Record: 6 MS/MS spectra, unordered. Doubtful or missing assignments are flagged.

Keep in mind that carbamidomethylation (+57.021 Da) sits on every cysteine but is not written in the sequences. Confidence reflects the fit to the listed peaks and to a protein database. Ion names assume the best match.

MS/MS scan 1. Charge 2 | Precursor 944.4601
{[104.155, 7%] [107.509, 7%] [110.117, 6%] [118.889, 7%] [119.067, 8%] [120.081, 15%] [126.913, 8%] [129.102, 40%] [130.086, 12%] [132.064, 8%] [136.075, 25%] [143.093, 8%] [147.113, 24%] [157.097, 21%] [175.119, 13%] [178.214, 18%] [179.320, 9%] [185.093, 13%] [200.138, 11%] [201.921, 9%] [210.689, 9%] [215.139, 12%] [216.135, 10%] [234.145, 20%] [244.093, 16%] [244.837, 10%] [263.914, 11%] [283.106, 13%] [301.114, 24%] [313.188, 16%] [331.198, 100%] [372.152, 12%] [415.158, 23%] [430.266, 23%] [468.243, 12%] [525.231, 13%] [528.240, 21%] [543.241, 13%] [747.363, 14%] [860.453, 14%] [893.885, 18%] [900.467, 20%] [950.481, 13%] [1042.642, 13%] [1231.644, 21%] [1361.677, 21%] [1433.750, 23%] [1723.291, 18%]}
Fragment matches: none
Hits: unassigned

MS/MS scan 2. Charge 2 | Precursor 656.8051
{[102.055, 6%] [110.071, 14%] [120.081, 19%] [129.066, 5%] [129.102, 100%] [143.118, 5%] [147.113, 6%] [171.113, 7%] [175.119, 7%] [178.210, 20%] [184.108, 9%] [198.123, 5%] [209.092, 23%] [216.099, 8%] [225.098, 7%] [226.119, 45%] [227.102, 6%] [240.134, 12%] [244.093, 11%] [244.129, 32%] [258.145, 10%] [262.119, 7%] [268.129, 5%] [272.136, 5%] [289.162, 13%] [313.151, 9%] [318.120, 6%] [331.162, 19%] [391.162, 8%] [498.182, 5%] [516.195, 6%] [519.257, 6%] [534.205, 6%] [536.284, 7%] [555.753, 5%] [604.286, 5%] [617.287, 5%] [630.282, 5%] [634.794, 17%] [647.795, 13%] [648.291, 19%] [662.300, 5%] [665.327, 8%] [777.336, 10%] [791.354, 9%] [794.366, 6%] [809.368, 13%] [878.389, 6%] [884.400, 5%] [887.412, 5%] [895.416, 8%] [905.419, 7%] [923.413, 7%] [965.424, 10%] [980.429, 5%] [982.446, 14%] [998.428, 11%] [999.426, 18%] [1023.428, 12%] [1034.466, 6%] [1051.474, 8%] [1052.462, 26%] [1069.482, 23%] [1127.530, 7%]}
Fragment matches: none
Hits: no peptide assigned

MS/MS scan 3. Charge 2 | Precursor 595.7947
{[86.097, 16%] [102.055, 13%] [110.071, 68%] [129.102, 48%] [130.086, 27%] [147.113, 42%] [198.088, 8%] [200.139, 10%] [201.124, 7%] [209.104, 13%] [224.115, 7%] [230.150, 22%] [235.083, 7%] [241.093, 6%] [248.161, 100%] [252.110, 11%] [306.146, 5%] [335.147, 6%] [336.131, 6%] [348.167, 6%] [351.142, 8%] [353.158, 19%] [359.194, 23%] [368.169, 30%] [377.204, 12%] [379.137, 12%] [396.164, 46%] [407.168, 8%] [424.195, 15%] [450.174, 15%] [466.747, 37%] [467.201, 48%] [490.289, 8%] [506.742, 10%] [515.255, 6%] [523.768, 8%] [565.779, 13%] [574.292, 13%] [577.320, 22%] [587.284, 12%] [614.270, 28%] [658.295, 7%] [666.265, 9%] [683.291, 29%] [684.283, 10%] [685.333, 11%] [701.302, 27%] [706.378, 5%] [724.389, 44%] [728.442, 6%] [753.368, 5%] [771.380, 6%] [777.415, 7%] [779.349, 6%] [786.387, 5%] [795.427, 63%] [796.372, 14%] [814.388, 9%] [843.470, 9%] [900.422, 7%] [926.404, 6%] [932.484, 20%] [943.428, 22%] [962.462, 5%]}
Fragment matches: 248.161 y2; 110.071 immonium H; 795.427 y7; 129.102 y1-H2O; 724.389 y6; 147.113 y1; 466.747 y8 2+; 130.086 y1-NH3; 359.194 y3-H2O; 230.150 y2-H2O; 577.320 y5; 932.484 y8; 86.097 immonium L/I; 102.055 immonium E; 209.104 internal-HA; 377.204 y3; 490.289 y4; 201.124 internal-SL; 777.415 y7-H2O; 515.255 y9-H2O 2+; 706.378 y6-H2O; 306.146 internal-AFS
Hits:
#1 (+42.01)-TN(+0.98)HAFSLETK [90%]

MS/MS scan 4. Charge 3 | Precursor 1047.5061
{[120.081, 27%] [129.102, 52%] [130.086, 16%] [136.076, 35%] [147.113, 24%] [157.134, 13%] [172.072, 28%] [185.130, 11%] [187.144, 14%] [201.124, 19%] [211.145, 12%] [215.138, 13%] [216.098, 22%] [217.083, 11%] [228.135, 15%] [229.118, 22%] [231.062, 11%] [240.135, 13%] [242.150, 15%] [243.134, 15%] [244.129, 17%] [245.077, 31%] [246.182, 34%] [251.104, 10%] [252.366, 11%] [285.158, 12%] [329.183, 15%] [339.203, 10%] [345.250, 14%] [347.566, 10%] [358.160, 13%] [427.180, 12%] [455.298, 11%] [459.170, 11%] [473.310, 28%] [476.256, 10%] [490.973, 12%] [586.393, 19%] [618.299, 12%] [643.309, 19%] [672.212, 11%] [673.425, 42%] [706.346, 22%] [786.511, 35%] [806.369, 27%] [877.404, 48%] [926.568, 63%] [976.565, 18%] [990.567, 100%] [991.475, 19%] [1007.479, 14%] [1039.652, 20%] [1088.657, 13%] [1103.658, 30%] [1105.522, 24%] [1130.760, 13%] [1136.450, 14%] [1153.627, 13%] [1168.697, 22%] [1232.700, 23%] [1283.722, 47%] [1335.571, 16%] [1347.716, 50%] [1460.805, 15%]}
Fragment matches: 990.567 y9; 926.568 y9-CH4SO; 129.102 y1-H2O; 1347.716 y12; 877.404 b8; 1283.722 y12-CH4SO; 673.425 y6; 786.511 y7; 136.076 immonium Y; 246.182 y2; 245.077 internal-DE; 1103.658 y10; 473.310 y4; 172.072 b2; 806.369 b7; 147.113 y1; 1105.522 b10; 1232.700 y11; 216.098 internal-NT; 229.118 internal-LD; 1168.697 y11-CH4SO; 1039.652 y10-CH4SO; 201.124 internal-LS; 643.309 b6; 586.393 y5; 244.129 internal-DK; 1335.571 b12; 130.086 y1-NH3; 242.150 internal-LQ; 329.183 internal-NTL; 228.135 internal-NL; 243.134 internal-EL; 1460.805 y13; 345.250 y3; 187.144 internal-TL-CO; 215.138 internal-TL; 157.134 internal-AL-CO; 358.160 internal-LDE; 285.158 b3; 459.170 internal-LDDD; 217.083 internal-DE-CO; 455.298 y4-H2O; 185.130 internal-AL; 231.062 internal-DD
Hits:
#1 GNLDKDYALDDDENTLDELGM(+15.99)LSLQVVK picked at isotope +1 [90%]

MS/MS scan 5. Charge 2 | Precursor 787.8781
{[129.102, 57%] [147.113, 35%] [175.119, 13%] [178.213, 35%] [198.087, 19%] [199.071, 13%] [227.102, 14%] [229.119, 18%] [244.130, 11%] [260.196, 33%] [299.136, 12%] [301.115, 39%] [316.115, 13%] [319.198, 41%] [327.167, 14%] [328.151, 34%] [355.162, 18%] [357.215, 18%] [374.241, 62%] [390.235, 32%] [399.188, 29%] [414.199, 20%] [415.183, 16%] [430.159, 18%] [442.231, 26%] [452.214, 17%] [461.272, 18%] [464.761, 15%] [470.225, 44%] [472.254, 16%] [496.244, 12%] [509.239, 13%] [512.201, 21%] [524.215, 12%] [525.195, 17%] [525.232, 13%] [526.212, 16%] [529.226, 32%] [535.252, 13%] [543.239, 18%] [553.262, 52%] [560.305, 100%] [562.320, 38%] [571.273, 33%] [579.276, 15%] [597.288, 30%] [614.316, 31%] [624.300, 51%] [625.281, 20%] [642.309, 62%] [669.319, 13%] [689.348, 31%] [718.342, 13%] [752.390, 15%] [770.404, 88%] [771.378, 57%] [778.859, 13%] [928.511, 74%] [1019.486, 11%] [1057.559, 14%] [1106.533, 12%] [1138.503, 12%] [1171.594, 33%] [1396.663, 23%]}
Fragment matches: none
Hits: not identified

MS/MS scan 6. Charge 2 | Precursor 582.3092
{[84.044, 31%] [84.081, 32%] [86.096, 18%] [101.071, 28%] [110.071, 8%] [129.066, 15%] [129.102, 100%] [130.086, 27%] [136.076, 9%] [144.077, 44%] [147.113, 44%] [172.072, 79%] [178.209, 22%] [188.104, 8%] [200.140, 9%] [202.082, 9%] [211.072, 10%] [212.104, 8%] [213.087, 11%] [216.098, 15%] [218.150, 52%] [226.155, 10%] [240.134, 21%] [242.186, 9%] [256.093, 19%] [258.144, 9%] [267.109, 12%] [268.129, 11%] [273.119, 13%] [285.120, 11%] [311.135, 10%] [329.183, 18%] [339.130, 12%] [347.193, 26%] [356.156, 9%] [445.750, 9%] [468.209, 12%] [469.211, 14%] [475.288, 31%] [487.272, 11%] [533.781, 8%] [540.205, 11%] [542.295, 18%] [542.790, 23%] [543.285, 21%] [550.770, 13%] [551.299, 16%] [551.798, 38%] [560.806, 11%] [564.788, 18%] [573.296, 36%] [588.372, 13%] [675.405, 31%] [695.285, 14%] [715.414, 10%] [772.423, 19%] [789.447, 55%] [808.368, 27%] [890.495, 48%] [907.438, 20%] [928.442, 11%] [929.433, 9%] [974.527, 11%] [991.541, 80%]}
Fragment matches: 129.102 y1-H2O; 991.541 y9; 789.447 y7; 218.150 y2; 890.495 y8; 147.113 y1; 84.081 immonium K-NH3; 675.405 y6; 84.044 immonium E-H2O; 475.288 y4; 101.071 immonium Q; 130.086 y1-NH3; 347.193 y3; 772.423 y7-NH3; 86.096 immonium L/I; 329.183 y3-H2O; 588.372 y5; 487.272 y9-H2O 2+; 445.750 y8 2+; 200.140 y2-H2O
Hits:
#1 (+42.01)-QTTNSLKEAK picked at isotope +2 [90%]
#2 (+42.01)-Q(+0.98)TTNSLKEAK picked at isotope +1 [5%]
Deamidation and a 13C precursor both add about 1 Da.

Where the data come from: The sample under study is from Borreliella burgdorferi. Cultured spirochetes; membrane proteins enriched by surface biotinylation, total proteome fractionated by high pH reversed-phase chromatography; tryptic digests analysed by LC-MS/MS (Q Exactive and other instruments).